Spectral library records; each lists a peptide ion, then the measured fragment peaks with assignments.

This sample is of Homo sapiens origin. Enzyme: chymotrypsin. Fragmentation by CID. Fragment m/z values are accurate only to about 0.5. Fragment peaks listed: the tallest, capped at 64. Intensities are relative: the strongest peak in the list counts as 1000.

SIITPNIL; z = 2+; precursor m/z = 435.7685
132.10:385 (y1)
173.06:111 (a2)
201.16:172 (b2)
223.00:22
245.20:51 (y2)
269.14:15
280.10:19
292.10:20
314.21:180 (b3)
315.24:19
324.23:19
325.77:194
326.78:40
348.12:15
356.10:26
356.78:22
358.18:22
366.24:19
370.25:308
377.99:38
379.11:15
382.39:16
390.17:15
392.11:24
393.20:23
397.35:35
398.25:31
399.33:24
400.19:40
401.23:19
413.04:14
415.30:511 (b4)
416.13:102 (b4 isotope)
418.01:191
419.22:45
420.20:22
427.06:414 (parent-H2O^2)
427.99:14
429.49:13
456.28:497 (y4)
457.29:79 (y4 isotope)
494.80:23
522.72:16
525.07:17
527.53:20
536.53:123
537.69:37
538.42:25
539.37:18
540.26:25 (y5-NH3)
545.11:72
546.19:40
551.34:22
557.28:165 (y5)
558.22:39 (y5 isotope)
569.07:14
626.33:182 (b6)
627.35:73 (b6 isotope)
653.34:30 (y6-NH3)
670.41:228 (y6)
671.40:66 (y6 isotope)
721.32:45
739.47:1000 (b7)
740.40:357 (b7 isotope)
Chance of being right: 99%

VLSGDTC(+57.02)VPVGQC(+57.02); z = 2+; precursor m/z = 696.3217
229.22:115
330.18:92
560.25:1000 (y5)
561.21:142 (y5 isotope)
564.33:63
583.27:60
595.80:62
612.90:53
621.43:55
631.53:53
635.29:88
636.39:51
641.17:122
643.56:64
646.04:54
649.52:50
657.52:58
659.42:78 (y6)
660.37:59
663.39:56
666.58:84
670.78:46
672.08:73
673.52:87
674.30:46
678.22:260
679.19:137
680.26:56
684.48:96
687.23:765 (parent-H2O^2)
687.97:249
725.50:62
733.37:72 (b7)
738.73:81
772.46:57
782.30:122
790.44:78
796.53:49
805.47:53
814.50:178 (b8-H2O)
817.43:53
818.95:98
831.80:76
832.45:952 (b8)
833.43:205 (b8 isotope)
840.10:87
850.51:66
885.37:49
918.74:56
920.50:62 (y8)
955.38:66
962.31:53
1028.53:168 (b10)
1044.47:89
1045.52:46
1061.56:91
1062.52:59
1127.50:51
1128.49:95
1145.49:63
1146.48:61
1162.61:50
1163.62:48
1213.57:61 (b12)
Chance of being right: 99%